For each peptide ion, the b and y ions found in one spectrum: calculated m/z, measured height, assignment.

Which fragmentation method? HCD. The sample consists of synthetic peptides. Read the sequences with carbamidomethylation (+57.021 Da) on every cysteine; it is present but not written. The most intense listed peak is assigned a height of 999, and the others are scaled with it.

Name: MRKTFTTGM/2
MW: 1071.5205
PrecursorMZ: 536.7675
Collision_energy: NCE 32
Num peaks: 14
150.058 999 y1
207.080 784 y2
288.149 125 b2
308.127 379 y3
383.207 83 b6(2+)
433.731 196 b7(2+)
462.242 144 b8(2+)
471.247 420 y8(2+)
517.292 105 b4
664.360 456 b5
765.408 403 b6
866.455 270 b7
923.477 249 b8
941.487 261 y8

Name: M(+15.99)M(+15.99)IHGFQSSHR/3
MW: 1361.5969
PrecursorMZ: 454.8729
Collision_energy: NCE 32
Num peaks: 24
156.593 43 y2(2+)
175.119 355 y1
200.109 59 y3(2+)
243.625 72 y4(2+)
273.114 32 b4(2+)
295.078 81 b2
301.625 35 b5(2+)
307.654 25 y5(2+)
312.178 174 y2
381.188 39 y6(2+)
399.210 308 y3
408.162 37 b3
409.699 96 y7(2+)
478.228 436 y8(2+)
486.242 999 y4
534.770 85 y9(2+)
545.221 25 b4
602.242 56 b5
608.288 67 y10(2+)
614.300 381 y5
749.311 46 b6
761.369 96 y6
818.390 287 y7
955.449 21 y8

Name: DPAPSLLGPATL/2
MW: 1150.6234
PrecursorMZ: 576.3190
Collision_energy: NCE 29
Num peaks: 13
132.102 999 y1
213.087 260 b2
233.150 568 y2
284.124 382 b3
401.239 91 y4
458.261 181 y5
571.345 67 y6
581.293 127 b6
694.377 426 b7
751.398 620 b8
868.514 66 y9
919.488 375 b10
1020.536 147 b11

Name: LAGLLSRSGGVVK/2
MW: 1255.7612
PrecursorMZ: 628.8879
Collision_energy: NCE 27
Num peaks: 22
147.113 761 y1
185.128 210 b2
242.150 281 b3
246.181 540 y2
355.234 241 b4
402.271 44 y4
451.775 74 y9(2+)
456.767 64 b10(2+)
506.301 147 b11(2+)
508.317 62 y10(2+)
536.827 604 y11(2+)
546.325 49 y6
572.346 446 y12(2+)
702.426 56 y7
711.451 105 b7
789.458 348 y8
902.542 408 y9
912.526 220 b10
1011.595 999 b11
1072.647 266 y11
1110.663 956 b12
1143.684 57 y12

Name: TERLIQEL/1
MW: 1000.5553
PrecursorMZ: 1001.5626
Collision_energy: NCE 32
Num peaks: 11
132.102 163 y1
231.098 250 b2
387.199 700 b3
389.203 189 y3
500.283 275 b4
502.287 99 y4
613.367 295 b5
741.425 283 b6
771.472 999 y6
870.468 950 b7
900.515 166 y7

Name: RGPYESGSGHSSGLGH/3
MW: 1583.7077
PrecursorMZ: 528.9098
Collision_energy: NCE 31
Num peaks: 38
156.077 999 y1
213.098 391 y2
214.130 25 b2
302.148 23 b5(2+)
311.183 7 b3
326.182 34 y3
345.664 13 b6(2+)
347.667 308 y7(2+)
374.175 5 b7(2+)
376.178 132 y8(2+)
383.204 85 y4
417.691 15 b8(2+)
419.694 77 y9(2+)
448.204 59 y10(2+)
470.236 228 y5
474.246 109 b4
491.720 161 y11(2+)
514.731 501 b10(2+)
556.242 10 y12(2+)
557.268 531 y6
558.247 331 b11(2+)
601.763 64 b12(2+)
603.289 165 b5
630.274 292 b13(2+)
686.300 9 y14(2+)
686.816 160 b14(2+)
690.321 40 b6
694.327 52 y7
714.811 14 y15(2+)
715.326 495 b15(2+)
747.342 75 b7
751.348 42 y8
834.374 72 b8
838.380 16 y9
891.396 307 b9
895.402 19 y10
982.434 19 y11
1028.454 15 b10

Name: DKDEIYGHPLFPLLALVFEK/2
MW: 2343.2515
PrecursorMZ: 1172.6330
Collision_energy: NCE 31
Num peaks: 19
147.113 124 y1
276.155 178 y2
423.224 530 y3
488.199 157 b4
522.292 212 y4
635.376 242 y5
763.388 213 b13(2+)
819.930 234 b14(2+)
855.448 850 b15(2+)
911.991 394 b16(2+)
958.427 999 b8
961.525 178 b17(2+)
1029.634 123 y9
1035.059 124 b18(2+)
1115.120 133 y19(2+)
1315.632 288 b11
1386.839 859 y12
1580.920 131 y14
1743.983 138 y15

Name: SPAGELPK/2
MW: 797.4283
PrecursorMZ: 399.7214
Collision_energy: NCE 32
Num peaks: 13
147.113 154 y1
185.092 311 b2
244.166 913 y2
256.129 74 b3
313.151 16 b4
356.205 999 y7(2+)
357.250 118 y3
442.193 46 b5
486.292 32 y4
543.314 387 y5
555.277 21 b6
614.351 813 y6
711.404 89 y7

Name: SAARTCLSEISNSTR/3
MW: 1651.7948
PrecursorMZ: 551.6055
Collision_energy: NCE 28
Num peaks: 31
159.076 67 b2
175.119 56 y1
230.114 12 b3
276.167 29 y2
282.640 17 y5(2+)
324.150 70 b6(2+)
339.182 70 y6(2+)
363.199 93 y3
380.692 71 b7(2+)
386.215 24 b4
424.208 61 b8(2+)
477.242 265 y4
487.262 17 b5
488.729 89 b9(2+)
545.271 59 b10(2+)
564.274 999 y5
588.788 16 b11(2+)
645.809 13 b12(2+)
647.293 187 b6
677.358 420 y6
689.325 28 b13(2+)
712.352 35 y12(2+)
747.870 170 y13(2+)
760.377 195 b7
783.389 25 y14(2+)
806.400 195 y7
847.409 109 b8
893.432 185 y8
976.452 435 b9
1006.516 12 y9
1089.536 36 b10

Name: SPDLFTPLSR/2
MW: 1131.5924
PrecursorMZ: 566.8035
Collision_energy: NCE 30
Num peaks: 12
175.119 101 y1
185.092 233 b2
300.119 714 b3
413.203 292 b4
472.288 504 y4
523.287 310 y9(2+)
560.271 97 b5
573.336 624 y5
661.319 38 b6
720.404 999 y6
833.488 272 y7
948.515 386 y8

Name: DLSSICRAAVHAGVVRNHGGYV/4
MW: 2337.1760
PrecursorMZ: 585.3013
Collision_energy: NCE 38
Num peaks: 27
118.086 654 y1
229.118 999 b2
281.150 259 y2
316.150 120 b3
479.257 55 y14(3+)
532.251 95 y5
564.799 152 y11(2+)
605.803 169 b11(2+)
633.329 354 y12(2+)
646.008 103 y18(3+)
667.678 60 b19(3+)
675.018 151 y19(3+)
704.029 797 y20(3+)
718.381 152 y14(2+)
753.900 73 y15(2+)
802.395 199 y7
901.464 420 y8
903.973 77 b17(2+)
911.966 82 y17(2+)
968.508 75 y18(2+)
974.472 104 b9
1000.532 113 y9
1029.524 122 b20(2+)
1057.554 779 y10
1073.541 187 b10
1128.591 611 y11
1265.650 84 y12

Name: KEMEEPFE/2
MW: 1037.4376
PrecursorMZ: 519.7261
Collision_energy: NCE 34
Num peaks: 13
148.060 999 y1
258.145 73 b2
259.618 4 b4(2+)
295.129 316 y2
324.139 33 b5(2+)
372.665 24 b6(2+)
389.185 100 b3
392.182 320 y3
518.228 111 b4
521.224 10 y4
647.271 909 b5
744.323 186 b6
891.392 158 b7

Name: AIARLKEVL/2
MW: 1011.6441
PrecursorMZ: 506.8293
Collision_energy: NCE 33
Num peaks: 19
132.102 263 y1
185.128 266 b2
231.170 309 y2
256.166 30 b3
327.227 24 b6(2+)
391.748 606 b7(2+)
412.267 143 b4
414.769 36 y7(2+)
441.282 620 b8(2+)
471.311 53 y8(2+)
488.308 21 y4
525.351 138 b5
601.392 30 y5
653.446 722 b6
757.493 83 y6
782.488 999 b7
828.530 567 y7
881.557 140 b8
941.614 42 y8

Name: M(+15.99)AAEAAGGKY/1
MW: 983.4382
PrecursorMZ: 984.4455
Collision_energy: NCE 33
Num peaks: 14
219.080 698 b2
290.117 457 b3
310.176 318 y2
367.198 340 y3
419.159 573 b4
424.219 816 y4
490.197 619 b5
495.256 999 y5
561.234 289 b6
566.293 958 y6
695.336 347 y7
766.373 425 y8
803.372 225 b9
837.410 197 y9